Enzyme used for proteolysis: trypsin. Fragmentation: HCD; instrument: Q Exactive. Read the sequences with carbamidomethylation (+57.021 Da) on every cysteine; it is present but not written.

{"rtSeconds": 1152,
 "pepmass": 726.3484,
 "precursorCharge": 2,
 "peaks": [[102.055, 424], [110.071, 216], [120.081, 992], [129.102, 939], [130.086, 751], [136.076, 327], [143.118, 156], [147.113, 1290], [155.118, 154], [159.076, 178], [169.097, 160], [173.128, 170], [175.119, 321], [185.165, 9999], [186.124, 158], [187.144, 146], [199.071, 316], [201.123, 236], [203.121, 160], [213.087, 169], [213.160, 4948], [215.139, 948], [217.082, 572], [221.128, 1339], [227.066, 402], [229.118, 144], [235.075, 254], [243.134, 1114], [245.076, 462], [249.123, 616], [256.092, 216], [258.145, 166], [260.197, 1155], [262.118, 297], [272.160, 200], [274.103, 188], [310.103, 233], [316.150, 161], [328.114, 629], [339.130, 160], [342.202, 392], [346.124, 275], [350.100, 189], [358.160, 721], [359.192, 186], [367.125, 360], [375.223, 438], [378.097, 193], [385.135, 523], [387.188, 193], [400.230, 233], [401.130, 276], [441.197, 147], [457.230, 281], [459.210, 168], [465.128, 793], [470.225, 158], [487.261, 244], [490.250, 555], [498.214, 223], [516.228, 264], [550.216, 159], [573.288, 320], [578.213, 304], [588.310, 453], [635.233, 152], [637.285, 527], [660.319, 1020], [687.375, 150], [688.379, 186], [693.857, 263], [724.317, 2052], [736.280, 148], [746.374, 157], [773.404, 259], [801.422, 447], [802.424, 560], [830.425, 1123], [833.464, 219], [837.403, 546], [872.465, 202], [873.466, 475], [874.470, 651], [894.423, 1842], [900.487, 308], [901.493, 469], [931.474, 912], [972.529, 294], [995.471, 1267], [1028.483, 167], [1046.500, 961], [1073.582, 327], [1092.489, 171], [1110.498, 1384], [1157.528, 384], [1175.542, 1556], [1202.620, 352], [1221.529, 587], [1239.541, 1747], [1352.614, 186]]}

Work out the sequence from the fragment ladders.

The precursor m/z of 726.3484 at charge 2+ translates to a neutral mass of 1450.682 Da.

Start at 19.018 (water plus a proton) and follow the y series from the C-terminus:
y1 147.113: +128.095 = K
y2 260.197: +113.084 = L/I
y3 375.223: +115.026 = D
y4 490.250: +115.027 = D
y5 637.285: +147.035 = M(+15.99)
y6 724.317: +87.032 = S
y7 837.403: +113.086 = L/I
y8 894.423: +57.020 = G
y9 995.471: +101.048 = T
y10 1110.498: +115.027 = D
y11 1239.541: +129.043 = E
y12 1352.614: +113.073 = L/I
Gap between the last y ion and the whole peptide (MH+): 99.08 = V

The b series goes from the N-terminus, and its starting value is a proton (1.007):
b2 213.160: +212.153 = a gap, perhaps L/I + V
b3 342.202: +129.042 = E
b4 457.230: +115.028 = D

We match the spectrum to VLEDTGLSM[Oxidation]DDIK, calculated mass 1450.686 Da. Telling L from I takes more than these masses.

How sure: very high, 99%
Interpreted peaks:
- 102.055: immonium E
- 129.102: y_1-H2O
- 130.086: y_1-NH3
- 147.113: y_1
- 159.076: int. TG
- 173.128: int. LS-CO
- 185.165: a_2
- 199.071: int. DT-H2O
- 201.123: int. LS
- 213.160: b_2
- 215.139: int. LE-CO
- 217.082: int. DT
- 227.066: int. ED-H2O
- 229.118: int. DI
- 235.075: int. SM[Oxidation]
- 243.134: int. LE
- 245.076: int. ED
- 256.092: int. DTG-H2O
- 258.145: int. GLS
- 260.197: y_2
- 272.160: int. TGL
- 274.103: int. DTG
- 328.114: int. EDT-H2O
- 342.202: b_3
- 346.124: int. EDT
- 350.100: int. SM[Oxidation]D
- 358.160: int. LED
- 359.192: int. TGLS
- 375.223: y_3
- 378.097: int. M[Oxidation]DD
- 387.188: int. DTGL
- 457.230: b_4
- 459.210: int. LEDT
- 465.128: int. SM[Oxidation]DD
- 490.250: y_4
- 573.288: y_5-CH4SO
- 637.285: y_5
- 660.319: y_6-CH4SO
- 724.317: y_6
- 773.404: y_7-CH4SO
- 830.425: y_8-CH4SO
- 837.403: y_7
- 894.423: y_8
- 931.474: y_9-CH4SO
- 995.471: y_9
- 1046.500: y_10-CH4SO
- 1092.489: y_10-H2O
- 1110.498: y_10
- 1175.542: y_11-CH4SO
- 1221.529: y_11-H2O
- 1239.541: y_11
- 1352.614: y_12